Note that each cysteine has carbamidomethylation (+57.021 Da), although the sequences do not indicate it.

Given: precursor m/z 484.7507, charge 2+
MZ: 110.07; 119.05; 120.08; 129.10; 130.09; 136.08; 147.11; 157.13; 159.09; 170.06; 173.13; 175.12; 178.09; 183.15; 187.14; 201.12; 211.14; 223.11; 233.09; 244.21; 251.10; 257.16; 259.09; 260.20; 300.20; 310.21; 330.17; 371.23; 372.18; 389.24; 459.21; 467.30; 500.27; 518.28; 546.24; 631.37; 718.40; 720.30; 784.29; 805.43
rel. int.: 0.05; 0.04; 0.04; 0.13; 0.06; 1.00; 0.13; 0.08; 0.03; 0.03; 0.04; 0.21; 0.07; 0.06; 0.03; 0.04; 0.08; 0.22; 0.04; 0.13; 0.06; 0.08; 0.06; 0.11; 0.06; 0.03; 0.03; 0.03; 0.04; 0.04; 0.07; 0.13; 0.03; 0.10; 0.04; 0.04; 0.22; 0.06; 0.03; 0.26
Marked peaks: y1 +K 147.11, y2 +I 260.20, y3 +E 389.24, y4 +E 518.28, y5 +I 631.37, y6 +S 718.40, y7 +S 805.43, b2 +YS 251.10, y1-H2O 129.10, y1-NH3 130.09, y3-H2O 371.23, y4-H2O 500.27, b2-H2O 233.09, a2 223.11, int(SI-CO) 173.13, int(SI) 201.12, int(EE) 259.09, int(SIE) 330.17, int(IEE) 372.18, int(SIEE) 459.21, immonium Y 136.08
Ranking:
* YSSIEEIK (confidence 99%)
PTMs: none
Chemical formula: C43H69N9O16
Monoisotopic mass: 967.4862 Da
Explained intensity: 68%
Bond coverage: 7 of 7
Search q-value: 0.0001
Protein's organism: Entamoeba histolytica

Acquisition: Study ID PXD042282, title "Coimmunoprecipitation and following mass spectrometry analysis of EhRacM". Organism: Entamoeba histolytica HM-1:IMSS. Conditions of this sample: strain: HM-1:IMSS; material: trophozoites; genotype: HA-EhRacM overexpression; treatment: DSP crosslinking; medium: BIS medium; extract: anti-HA co-immunoprecipitation eluate. Enzymatic digestion was performed using trypsin. Instrument for these spectra: Orbitrap Fusion Lumos.